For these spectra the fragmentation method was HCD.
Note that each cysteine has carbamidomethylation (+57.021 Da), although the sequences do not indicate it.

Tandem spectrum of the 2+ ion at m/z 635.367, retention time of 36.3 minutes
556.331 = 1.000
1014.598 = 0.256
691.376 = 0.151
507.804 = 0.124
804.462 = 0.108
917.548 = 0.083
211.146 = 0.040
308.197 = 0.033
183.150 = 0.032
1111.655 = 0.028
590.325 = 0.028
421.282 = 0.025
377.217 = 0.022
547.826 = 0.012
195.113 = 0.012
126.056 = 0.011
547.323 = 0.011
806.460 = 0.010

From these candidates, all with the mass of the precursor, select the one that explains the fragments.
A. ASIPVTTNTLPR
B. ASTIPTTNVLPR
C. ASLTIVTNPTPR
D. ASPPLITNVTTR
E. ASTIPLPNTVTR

D, sequence ASPPLITNVTTR. The counts of b and y ions that match are 2 for A, 2 for B, 2 for C, 9 for D and 3 for E.

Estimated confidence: very high
Fragment assignments:
183.150  int. PL-CO
195.113  int. PP
211.146  int. PL
308.197  int. PPL
377.217  y3
421.282  int. PPLI
507.804  y9++
547.323  y10-H2O++
547.826  y10-H2O++ iso1
556.331  y10++
590.325  y5
691.376  y6
804.462  y7
917.548  y8
1014.598  y9
1111.655  y10